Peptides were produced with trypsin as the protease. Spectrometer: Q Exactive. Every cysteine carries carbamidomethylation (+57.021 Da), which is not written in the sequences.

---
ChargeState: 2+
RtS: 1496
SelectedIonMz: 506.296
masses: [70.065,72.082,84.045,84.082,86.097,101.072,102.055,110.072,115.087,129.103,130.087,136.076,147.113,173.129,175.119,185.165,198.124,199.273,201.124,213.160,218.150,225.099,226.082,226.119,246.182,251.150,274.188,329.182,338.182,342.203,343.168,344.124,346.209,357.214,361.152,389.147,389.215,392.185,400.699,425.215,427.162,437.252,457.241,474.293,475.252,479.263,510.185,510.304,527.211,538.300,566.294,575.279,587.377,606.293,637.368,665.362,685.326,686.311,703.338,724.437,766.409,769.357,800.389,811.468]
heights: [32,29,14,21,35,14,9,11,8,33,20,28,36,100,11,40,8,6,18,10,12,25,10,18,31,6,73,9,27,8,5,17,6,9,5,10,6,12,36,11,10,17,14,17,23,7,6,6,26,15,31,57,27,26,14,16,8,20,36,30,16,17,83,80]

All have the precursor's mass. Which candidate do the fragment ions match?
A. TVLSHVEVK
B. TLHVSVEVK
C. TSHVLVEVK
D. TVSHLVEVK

D, i.e. TVSHLVEVK.

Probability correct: 0.95
Annotated peaks: 173.129 a2; 811.468 y7; 147.113 y1; 86.097 immonium L/I; 129.103 y1-H2O; 246.182 y2; 724.437 y6; 72.082 immonium V; 587.377 y5; 338.182 internal SHL; 84.082 immonium K-NH3; 130.087 y1-NH3; 201.124 b2; 437.252 internal VSHL; 474.293 y4; 766.409 b7; 538.300 b5; 637.368 b6; 84.045 immonium E-H2O; 110.072 immonium H; 425.215 b4; 357.214 y3-H2O; 102.055 immonium E; 342.203 internal LVE; 479.263 internal HLVE; 510.304 a5
Apparently also in the isolation window: IVPQGEDVR (2+, m/z 506.78): 175.119 y1; 213.160 b2; 274.188 y2; 389.215 y3; 575.279 y5; 703.338 y6; 800.389 y7